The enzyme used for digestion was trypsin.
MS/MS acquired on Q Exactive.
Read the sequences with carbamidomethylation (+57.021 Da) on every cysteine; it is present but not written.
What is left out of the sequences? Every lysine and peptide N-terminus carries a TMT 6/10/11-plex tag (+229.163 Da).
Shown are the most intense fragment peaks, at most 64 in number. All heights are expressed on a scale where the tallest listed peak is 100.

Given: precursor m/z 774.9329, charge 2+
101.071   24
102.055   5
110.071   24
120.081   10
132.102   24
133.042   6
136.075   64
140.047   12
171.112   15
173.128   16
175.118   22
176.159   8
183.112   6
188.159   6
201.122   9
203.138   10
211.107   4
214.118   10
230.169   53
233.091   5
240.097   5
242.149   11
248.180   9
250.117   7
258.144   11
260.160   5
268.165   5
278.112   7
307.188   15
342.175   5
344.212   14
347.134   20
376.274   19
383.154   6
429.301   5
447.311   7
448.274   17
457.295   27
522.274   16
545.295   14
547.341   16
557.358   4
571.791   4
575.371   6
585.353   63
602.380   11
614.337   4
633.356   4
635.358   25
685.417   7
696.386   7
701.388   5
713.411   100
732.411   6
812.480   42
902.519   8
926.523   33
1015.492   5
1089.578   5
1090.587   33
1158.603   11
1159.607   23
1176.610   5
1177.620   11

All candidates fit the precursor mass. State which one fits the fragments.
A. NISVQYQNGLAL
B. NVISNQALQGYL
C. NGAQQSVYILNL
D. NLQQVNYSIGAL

D, which is NLQQVNYSIGAL. The b and y ion matches total 5 for A, 2 for B, 2 for C and 11 for D.

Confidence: high
Ions assigned:
- 132.102: y1
- 203.138: y2
- 260.160: y3
- 344.212: b1
- 457.295: b2
- 585.353: b3
- 713.411: b4
- 812.480: b5
- 926.523: b6
- 1089.578: b7
- 1176.610: b8
- 242.149: y3-H2O
- 696.386: b4-NH3
- 1158.603: b8-H2O
- 429.301: a2
- 557.358: a3
- 685.417: a4
- 171.112: internal IG
- 173.128: internal SI-CO
- 183.112: internal SI-H2O
- 201.122: internal SI
- 214.118: internal VN
- 250.117: internal NY-CO
- 258.144: internal SIG
- 278.112: internal NY
- 342.175: internal QVN
- 101.071: immonium Q
- 136.075: immonium Y
- 230.169: cleaved tag